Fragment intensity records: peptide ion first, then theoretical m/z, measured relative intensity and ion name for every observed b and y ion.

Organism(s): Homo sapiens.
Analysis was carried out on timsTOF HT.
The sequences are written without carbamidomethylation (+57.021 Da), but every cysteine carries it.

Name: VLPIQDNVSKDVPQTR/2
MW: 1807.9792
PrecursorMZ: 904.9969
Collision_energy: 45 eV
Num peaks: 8
310.213 76 b3
501.278 35 y4
551.355 100 b5
600.346 77 y5
879.493 32 b8
930.500 47 y8
1258.639 27 y11
1308.716 42 b12

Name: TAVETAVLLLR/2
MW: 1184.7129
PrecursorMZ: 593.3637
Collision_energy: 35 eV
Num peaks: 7
401.203 57 b4
401.287 61 y3
514.371 99 y4
684.477 43 y6
785.524 80 y7
914.567 100 y8
1013.635 47 y9

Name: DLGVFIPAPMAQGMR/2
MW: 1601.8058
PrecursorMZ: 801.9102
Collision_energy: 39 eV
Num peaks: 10
229.118 60 b2
286.140 87 b3
385.208 71 b4
532.277 48 b5
645.361 34 b6
693.317 100 y6
790.370 59 y7
958.460 75 y9
1071.544 35 y10
1218.612 35 y11

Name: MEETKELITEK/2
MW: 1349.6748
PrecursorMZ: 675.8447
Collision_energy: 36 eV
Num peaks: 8
490.287 74 y4
491.181 100 b4
603.371 27 y5
861.402 37 b7
961.556 38 y8
974.486 36 b8
1075.534 34 b9
1090.599 35 y9

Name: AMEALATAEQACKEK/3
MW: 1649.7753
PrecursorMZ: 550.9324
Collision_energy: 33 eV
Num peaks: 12
332.127 61 b3
404.250 88 y3
532.756 96 y9(2+)
564.281 51 y4
568.274 100 y10(2+)
635.318 89 y5
724.856 95 y13(2+)
763.377 34 y6
892.419 44 y7
963.456 57 y8
1064.504 82 y9
1135.541 65 y10

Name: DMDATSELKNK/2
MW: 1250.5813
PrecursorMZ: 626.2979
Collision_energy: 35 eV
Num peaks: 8
362.102 79 b3
389.251 65 y3
433.139 92 b4
534.186 100 b5
718.409 52 y6
819.457 56 y7
890.494 55 y8
1005.521 75 y9